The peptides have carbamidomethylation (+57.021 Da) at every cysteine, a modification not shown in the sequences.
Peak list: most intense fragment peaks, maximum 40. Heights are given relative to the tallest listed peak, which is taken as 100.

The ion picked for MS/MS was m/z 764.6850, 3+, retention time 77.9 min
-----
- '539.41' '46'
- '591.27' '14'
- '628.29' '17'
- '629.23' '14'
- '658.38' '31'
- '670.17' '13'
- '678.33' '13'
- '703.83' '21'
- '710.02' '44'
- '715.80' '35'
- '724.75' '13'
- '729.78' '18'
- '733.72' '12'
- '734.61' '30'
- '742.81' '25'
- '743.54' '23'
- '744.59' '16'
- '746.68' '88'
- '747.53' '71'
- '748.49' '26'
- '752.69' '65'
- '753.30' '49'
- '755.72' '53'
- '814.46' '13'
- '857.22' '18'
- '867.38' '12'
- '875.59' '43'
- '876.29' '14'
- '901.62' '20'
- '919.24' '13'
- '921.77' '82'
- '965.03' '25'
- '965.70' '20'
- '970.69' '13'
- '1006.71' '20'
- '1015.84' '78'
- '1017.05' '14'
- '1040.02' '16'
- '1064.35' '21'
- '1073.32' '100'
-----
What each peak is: b19(2+) 1073.32 | b16(2+) 921.77 | b18(2+) 1015.84 | b19(3+) 715.80 | b17(2+) 965.03 | b13(2+) 742.81 | b18-H2O(2+) 1006.71 | b15(2+) 857.22 | y18(2+) 1040.02 | b12(2+) 678.33
Interpretation: VNDLIKEEAEDVKNDESTDE
Reliability: 0.90
Next best: none found
Modified residues: none
Chemical formula: C93H150N24O43
Calculated mass: 2291.0289 Da
Error: +1.9 ppm
Intensity explained: 33%
Cleavages seen: 8 of 19
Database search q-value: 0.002
Source protein: Exodeoxyribonuclease 7 small subunit (xseB, P67460)
Location: 57-76
Species: Staphylococcus aureus
Precursor neutral mass: 2291.033 Da

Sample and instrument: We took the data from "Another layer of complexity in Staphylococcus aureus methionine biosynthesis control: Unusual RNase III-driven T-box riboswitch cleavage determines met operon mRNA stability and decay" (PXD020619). The specimen is from Staphylococcus aureus subsp. aureus str. Newman. The peptides come from proteins digested with trypsin. Fragmentation used: CID. Low-resolution MS/MS; allow 0.5 m/z on fragment masses.